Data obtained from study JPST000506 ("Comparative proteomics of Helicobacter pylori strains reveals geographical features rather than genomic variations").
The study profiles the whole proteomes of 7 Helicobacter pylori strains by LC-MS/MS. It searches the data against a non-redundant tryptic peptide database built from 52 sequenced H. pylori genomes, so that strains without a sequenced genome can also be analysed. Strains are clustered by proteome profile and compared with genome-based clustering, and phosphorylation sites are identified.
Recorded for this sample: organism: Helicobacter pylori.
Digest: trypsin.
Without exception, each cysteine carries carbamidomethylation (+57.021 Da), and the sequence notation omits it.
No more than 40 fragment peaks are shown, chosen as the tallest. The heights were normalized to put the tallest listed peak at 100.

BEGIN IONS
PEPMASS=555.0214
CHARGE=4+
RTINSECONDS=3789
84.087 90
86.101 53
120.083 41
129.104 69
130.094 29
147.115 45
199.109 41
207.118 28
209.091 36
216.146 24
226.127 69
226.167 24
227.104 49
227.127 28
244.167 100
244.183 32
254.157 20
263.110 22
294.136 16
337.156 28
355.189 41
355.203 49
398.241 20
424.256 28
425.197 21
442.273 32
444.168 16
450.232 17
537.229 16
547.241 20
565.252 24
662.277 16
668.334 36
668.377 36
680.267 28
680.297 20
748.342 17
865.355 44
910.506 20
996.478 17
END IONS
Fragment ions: y1 +K = 147.115, y2 +P = 244.167, y4 +PT = 442.273, y6 +PE = 668.377, y8 +NK = 910.506, b4 = 450.232, b5 +D = 565.252, b6 +D = 680.297, b8 +AN = 865.355, y1-H2O = 129.104, y4-H2O = 424.256, y12-NH3 2+ = 668.334, b2-NH3 = 199.109, b5-H2O = 547.241, b6-H2O = 662.277, imm. F = 120.083
Top hit: KSSFDDANLAEENKPEPTPK
Est. probability: 90%
Mods: none
Theoretical neutral mass: 2216.0597 Da
Precursor mass error: -1.4 ppm
Share of listed intensity explained: 43%
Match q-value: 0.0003
Neutral mass: 2216.056 Da
Order not shown by the fragments: K1-F4, A7-N8, L9-E12, N13-K14, P15-E16, P17-T18